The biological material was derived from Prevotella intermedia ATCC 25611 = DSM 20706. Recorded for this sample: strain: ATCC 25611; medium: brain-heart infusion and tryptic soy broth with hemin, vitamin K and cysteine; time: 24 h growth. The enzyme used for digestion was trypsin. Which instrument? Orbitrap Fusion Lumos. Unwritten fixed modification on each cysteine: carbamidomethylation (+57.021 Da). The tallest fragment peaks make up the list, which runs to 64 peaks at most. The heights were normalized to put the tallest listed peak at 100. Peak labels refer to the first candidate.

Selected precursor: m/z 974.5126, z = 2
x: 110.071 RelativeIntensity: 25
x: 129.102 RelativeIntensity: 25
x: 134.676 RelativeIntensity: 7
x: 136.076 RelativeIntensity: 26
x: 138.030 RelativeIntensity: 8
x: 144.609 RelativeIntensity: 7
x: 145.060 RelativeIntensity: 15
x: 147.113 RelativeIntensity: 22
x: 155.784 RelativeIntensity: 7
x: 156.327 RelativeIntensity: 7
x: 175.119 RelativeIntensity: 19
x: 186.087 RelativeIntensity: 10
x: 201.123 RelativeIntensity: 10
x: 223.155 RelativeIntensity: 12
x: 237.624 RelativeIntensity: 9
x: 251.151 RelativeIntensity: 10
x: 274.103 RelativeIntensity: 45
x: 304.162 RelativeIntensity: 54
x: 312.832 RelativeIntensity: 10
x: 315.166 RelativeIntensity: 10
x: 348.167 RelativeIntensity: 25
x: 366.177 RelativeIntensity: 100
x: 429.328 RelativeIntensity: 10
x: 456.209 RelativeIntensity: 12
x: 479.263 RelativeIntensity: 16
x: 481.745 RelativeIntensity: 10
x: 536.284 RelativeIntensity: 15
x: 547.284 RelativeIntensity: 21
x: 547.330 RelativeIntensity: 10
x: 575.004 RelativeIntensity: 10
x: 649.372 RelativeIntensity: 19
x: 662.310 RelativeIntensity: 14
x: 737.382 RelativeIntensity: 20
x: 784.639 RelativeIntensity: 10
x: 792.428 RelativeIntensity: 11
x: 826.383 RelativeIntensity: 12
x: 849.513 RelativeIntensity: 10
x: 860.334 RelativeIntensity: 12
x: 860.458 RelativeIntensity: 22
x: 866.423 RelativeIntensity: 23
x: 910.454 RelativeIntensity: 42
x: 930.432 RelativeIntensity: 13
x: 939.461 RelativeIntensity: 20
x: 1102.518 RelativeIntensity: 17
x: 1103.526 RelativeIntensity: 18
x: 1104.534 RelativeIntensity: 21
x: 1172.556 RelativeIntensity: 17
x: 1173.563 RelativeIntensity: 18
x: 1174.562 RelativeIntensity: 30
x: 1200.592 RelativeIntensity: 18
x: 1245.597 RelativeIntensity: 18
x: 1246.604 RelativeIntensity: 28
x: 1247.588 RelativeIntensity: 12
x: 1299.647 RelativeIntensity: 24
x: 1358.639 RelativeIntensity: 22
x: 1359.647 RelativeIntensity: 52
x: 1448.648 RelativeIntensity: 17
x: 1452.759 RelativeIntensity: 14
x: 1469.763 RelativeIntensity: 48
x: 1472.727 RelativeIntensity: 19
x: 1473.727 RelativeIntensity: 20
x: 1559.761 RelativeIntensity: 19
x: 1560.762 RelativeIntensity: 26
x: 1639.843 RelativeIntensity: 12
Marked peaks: b3 366.177; y13 1469.763; immonium Y 136.076; b3-H2O 348.167; y1-H2O 129.102; immonium H 110.071; y11 1299.647; y15^2 860.458; y1 147.113; y6 737.382; b6 649.372; y10 1200.592; b4 479.263; b5 536.284; a2 201.123
Matches: {"EVHIGLVGKYDLQDAYK": "99%"}
Calculated mass: 1947.0102 Da
Precursor error: +0.2 ppm
Intensity explained: 33%
Bonds covered: 8 of 16
Taxon: Prevotella intermedia
Order not fixed by the main ion series: E1-V2, G8-D11, L12-Y16